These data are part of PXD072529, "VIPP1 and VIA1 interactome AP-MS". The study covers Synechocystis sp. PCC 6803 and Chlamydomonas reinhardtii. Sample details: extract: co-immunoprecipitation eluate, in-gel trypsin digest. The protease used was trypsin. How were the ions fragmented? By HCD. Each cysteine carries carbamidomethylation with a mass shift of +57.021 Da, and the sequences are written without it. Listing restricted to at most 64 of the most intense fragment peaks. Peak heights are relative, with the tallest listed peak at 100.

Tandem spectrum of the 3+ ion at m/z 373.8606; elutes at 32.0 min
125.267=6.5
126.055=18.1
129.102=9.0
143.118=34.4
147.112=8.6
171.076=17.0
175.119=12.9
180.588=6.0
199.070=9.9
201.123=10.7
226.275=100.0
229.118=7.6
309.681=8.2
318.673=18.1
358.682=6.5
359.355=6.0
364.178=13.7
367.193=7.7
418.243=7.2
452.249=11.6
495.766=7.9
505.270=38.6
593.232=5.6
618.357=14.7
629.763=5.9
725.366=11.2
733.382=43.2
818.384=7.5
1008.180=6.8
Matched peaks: [(175.12, "y1 +R"), (418.24, "y3 +KD"), (505.27, "y4 +S"), (618.36, "y5 +L"), (309.68, "y5++"), (733.38, "y6 +D"), (367.19, "y6++"), (452.25, "y8++ +GI"), (495.77, "y9++ +S"), (358.68, "y6-NH3++"), (199.07, "b2-H2O")]
Putative peptide: ESGIDLSKDR [99%]
PTMs: none
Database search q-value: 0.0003
Protein's organism: Chlamydomonas reinhardtii